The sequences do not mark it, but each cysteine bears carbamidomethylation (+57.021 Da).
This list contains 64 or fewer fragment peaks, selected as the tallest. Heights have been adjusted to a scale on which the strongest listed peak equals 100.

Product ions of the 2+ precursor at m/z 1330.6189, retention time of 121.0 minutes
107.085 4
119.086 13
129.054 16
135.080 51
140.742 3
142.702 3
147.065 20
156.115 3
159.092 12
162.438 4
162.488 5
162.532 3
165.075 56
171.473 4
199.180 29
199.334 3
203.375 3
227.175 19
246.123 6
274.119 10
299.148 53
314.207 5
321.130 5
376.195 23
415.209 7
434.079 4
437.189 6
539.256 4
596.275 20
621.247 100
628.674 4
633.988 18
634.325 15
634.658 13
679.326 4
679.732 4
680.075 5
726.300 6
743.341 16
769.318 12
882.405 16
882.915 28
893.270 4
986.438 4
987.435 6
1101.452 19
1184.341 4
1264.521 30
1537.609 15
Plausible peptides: {"[Carbamyl]-LNDHFVKLISWYDNEFGYSNR": "90%"}
Modifications: carbamylation on the N-terminus | Monoisotopic mass: 2659.2456 Da | Precursor error: -8.4 ppm | Matched intensity: 24% | Backbone bonds with an ion: 9 of 20 | Protein match: Glyceraldehyde-3-phosphate dehydrogenase (GAPDH, P04406) | Residues whose order the peaks leave open: L1-K7, S10-W11, N14-E15, S19-R21
What each peak is:
- y3, 376.20
- y4, 539.26
- y5, 596.28
- y6, 743.34
- y8, 986.44
- y9, 1101.45
- y10, 1264.52
- y12, 1537.61
- y12++, 769.32
- y14++, 882.41
- int. LIS, 314.21
- imm(W), 159.09

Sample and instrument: Sample: Homo sapiens. Conditions of this sample: material: UPS1 protein standard spike-in; dose: 100 fmol UPS1; method: Q Exactive shotgun LC-MS/MS. The peptide ions were fragmented by HCD.